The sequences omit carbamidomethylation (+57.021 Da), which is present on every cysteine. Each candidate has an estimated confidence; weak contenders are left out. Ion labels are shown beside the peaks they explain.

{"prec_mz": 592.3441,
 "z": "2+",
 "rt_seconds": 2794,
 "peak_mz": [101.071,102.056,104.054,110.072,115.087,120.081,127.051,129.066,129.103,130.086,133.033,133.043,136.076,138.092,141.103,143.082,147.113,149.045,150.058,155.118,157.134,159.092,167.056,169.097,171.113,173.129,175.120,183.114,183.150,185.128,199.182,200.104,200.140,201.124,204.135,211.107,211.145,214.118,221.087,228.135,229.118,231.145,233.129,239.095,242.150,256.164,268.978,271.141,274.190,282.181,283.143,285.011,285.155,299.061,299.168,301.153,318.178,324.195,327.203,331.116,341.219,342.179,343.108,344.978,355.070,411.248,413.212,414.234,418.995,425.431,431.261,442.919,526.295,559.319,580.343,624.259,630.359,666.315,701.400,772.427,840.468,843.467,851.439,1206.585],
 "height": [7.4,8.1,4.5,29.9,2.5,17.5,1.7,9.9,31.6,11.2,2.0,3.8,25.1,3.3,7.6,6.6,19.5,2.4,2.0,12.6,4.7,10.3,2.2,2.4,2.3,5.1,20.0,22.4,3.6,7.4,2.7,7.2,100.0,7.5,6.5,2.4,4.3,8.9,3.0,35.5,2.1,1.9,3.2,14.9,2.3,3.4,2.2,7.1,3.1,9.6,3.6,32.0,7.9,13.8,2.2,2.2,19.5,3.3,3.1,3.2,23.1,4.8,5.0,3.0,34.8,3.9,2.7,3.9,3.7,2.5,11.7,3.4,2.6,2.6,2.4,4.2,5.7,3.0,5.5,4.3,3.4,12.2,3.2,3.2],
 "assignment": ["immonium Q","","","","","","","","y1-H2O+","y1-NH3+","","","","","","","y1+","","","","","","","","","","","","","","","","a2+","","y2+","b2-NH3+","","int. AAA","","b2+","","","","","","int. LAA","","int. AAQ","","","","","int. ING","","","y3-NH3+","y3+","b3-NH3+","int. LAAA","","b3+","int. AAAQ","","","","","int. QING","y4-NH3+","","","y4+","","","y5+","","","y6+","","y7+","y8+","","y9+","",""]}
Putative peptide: NLLAAAAQINGK (prob. 0.99)
Mods: none | Matched intensity: 45% | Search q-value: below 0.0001 | From protein: Polysaccharide biosynthesis protein (FUT82_03130, A0A0B7GR84) | Protein positions: 297-308 | Neutral mass: 1182.674 Da | Residues whose order the peaks leave open: N1-L2

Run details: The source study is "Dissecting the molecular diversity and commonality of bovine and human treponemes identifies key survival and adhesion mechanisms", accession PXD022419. Recorded for this sample: material: cell pellet. The digesting enzyme was trypsin. Source instrument: Q Exactive.